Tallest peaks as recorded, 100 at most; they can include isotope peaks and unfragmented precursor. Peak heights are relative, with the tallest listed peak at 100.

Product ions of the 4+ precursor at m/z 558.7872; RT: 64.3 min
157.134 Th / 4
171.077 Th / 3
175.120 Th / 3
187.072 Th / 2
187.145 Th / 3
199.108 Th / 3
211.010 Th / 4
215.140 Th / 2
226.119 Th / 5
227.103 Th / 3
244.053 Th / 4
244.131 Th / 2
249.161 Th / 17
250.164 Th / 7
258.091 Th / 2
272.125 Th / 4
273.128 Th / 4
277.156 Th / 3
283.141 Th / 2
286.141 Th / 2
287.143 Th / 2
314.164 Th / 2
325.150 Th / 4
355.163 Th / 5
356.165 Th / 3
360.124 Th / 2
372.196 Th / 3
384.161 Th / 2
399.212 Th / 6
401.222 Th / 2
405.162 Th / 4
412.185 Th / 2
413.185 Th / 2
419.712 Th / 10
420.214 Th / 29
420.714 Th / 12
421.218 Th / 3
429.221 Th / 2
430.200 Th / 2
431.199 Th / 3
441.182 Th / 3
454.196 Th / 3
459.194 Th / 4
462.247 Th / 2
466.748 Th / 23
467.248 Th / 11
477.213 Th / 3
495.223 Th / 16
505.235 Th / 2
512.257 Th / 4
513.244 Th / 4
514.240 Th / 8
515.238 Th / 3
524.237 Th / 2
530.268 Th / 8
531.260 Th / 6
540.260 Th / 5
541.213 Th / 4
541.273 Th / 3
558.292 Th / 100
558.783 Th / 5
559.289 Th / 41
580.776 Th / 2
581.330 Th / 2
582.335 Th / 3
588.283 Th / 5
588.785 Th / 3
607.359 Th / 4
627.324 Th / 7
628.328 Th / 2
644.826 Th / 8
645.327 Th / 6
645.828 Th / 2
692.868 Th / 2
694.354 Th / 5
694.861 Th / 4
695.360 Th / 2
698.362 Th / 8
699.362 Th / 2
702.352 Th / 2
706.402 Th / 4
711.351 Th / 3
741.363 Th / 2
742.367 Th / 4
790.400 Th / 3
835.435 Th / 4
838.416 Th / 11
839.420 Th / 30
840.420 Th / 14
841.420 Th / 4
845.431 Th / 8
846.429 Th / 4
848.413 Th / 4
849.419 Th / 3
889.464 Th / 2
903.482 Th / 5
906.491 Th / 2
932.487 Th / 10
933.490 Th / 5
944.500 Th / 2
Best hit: KPEC[+57.0215]PVHPTELVFALDHSR (prob. 0.99)
Modified residues: carbamidomethylation on C4 | Chemical formula: C99H154N28O29S | Bonds covered: 10 of 18 | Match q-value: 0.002 | Protein: Collagen alpha-6(VI) chain (COL6A6, A6NMZ7) | Residues: 1748-1766 | Observed mass: 2231.120 Da | Specificity: one end was not made by the enzyme
Interpreted peaks:
y1 +R: 175.120
y3 +HS: 399.212
y4 +D: 514.240
y5 +L: 627.324
y5^2: 314.164
y6 +A: 698.362
y7 +F: 845.431
y8 +V: 944.500
y12^2: 692.868
y12^3: 462.247
b6: 711.351
b7 +H: 848.413
b10^2 +PTE: 588.283
b11^2 +L: 644.826
b12^2 +V: 694.354
y4 M+1: 515.238
b10^2 M+1: 588.785
y5 M+1: 628.328
b11^2 M+1: 645.327
b11^2 M+2: 645.828
b12^2 M+1: 694.861
b12^2 M+2: 695.360
y6 M+1: 699.362
y7 M+1: 846.429
b7 M+1: 849.419

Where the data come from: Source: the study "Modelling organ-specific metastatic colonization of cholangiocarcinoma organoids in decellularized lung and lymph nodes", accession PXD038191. The sample was obtained from Homo sapiens. Decellularized scaffolds homogenized, reduced, alkylated, PNGase F and trypsin digested, C18 stage-tip desalted; nanoLC 90 min gradient, Orbitrap Fusion Lumos, HCD data-dependent acquisition, label-free. Sample details: material: decellularized lung tissue. Protease: trypsin. Run on Orbitrap Fusion Lumos, fragmented with HCD.